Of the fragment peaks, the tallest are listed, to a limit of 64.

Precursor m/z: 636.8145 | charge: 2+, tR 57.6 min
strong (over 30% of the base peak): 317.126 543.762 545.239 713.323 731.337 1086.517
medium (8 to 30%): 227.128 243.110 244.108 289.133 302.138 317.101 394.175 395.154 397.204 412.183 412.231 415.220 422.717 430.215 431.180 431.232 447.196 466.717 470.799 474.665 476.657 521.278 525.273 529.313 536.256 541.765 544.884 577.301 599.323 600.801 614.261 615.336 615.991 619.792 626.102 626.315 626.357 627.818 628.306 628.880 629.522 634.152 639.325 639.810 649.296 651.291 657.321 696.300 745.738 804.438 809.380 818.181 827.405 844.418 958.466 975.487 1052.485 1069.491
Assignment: NW[+15.9949]IDSVINQPA (favoured, 75%) or another sequence or form (outside chance, 25%)
What each peak is: int NQ = 243.110, a2 = 289.133, int DSV = 302.138, b2 = 317.126, y4-17 = 412.183, int IDSV = 415.220, b3 = 430.215, y5-17 = 525.273, b4 = 545.239, b5-18 = 614.261, prec-18^2 = 627.818, prec-17^2 = 628.306, b6-18 = 713.323, b6 = 731.337, b7-17 = 827.405, b7 = 844.418, b8 = 958.466, b9-17 = 1069.491, b9 = 1086.517

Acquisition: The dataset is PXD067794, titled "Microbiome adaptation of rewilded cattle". Sample species: Bos taurus. Sample conditions: material: feces; setting: rewilded free-ranging herd, forest and coastal foraging; extract: microbial cell protein, in-gel tryptic digest. Digested with trypsin. Mass spectrometer: timsTOF Pro.